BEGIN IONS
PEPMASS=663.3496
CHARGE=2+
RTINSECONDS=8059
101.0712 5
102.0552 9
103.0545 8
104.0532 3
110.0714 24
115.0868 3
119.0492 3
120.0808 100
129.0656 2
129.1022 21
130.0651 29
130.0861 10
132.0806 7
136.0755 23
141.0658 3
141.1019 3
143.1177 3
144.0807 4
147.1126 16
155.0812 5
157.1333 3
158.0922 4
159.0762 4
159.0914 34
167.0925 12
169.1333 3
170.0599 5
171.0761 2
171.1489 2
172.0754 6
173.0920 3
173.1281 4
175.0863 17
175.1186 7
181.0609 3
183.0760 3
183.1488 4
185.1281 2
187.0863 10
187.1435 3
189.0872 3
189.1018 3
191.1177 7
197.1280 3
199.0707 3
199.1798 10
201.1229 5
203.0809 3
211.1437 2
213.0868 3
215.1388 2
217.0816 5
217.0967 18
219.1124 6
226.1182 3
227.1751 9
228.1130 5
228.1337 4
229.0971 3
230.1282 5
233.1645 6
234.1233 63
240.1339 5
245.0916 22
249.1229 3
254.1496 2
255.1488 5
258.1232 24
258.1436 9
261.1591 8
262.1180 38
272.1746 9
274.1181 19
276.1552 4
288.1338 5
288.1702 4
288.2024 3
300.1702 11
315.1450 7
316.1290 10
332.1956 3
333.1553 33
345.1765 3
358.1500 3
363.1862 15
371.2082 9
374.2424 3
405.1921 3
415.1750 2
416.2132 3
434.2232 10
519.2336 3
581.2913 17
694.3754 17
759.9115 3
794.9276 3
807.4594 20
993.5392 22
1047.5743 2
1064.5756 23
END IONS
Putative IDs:
#1 NFAWLIFASEK, 0.99
Molecular formula: C65H92N14O16
Mass error: +2.3 ppm
Intensity explained: 66%
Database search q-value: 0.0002
Residues whose order the peaks leave open: N1-F2
Marked peaks: F immonium at 120.0808; a2 at 234.1233; b2 at 262.1180; W immonium at 159.0914; b3 at 333.1553; int AW at 258.1232; y9 at 1064.5756; b2-NH3 at 245.0916; y8 at 993.5392; y1-H2O at 129.1022; y7 at 807.4594; y5 at 581.2913; y6 at 694.3754; y1 at 147.1126; y3 at 363.1862; int WL at 300.1702; int LI-CO at 199.1798; b3-NH3 at 316.1290; y1-NH3 at 130.0861; y4 at 434.2232; int LI at 227.1751; int AWL at 371.2082; y2-H2O at 258.1436; int WL-CO at 272.1746; E immonium at 102.0552; int IF at 261.1591; b3-H2O at 315.1450; int FA-CO at 191.1177; int FA at 219.1124; int IF-CO at 233.1645; int AW-CO at 230.1282; int SE at 217.0816; int AS at 159.0762; y2 at 276.1552; b4 at 519.2336; y4-H2O at 416.2132; int FAW at 405.1921; int LIF at 374.2424; int AS-H2O at 141.0658; y3-H2O at 345.1765; int SE-H2O at 199.0707; int IFA at 332.1956; int SE-CO at 189.0872

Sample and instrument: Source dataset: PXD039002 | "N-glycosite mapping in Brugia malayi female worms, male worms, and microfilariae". Organism(s): Brugia malayi. The sample: material: microfilariae; time: microfilariae; treatment: PNGase F deglycosylation in 18O water; extract: total tryptic peptides (no enrichment). The proteins were cleaved with trypsin. Fragment spectra were generated by HCD and measured on Q Exactive.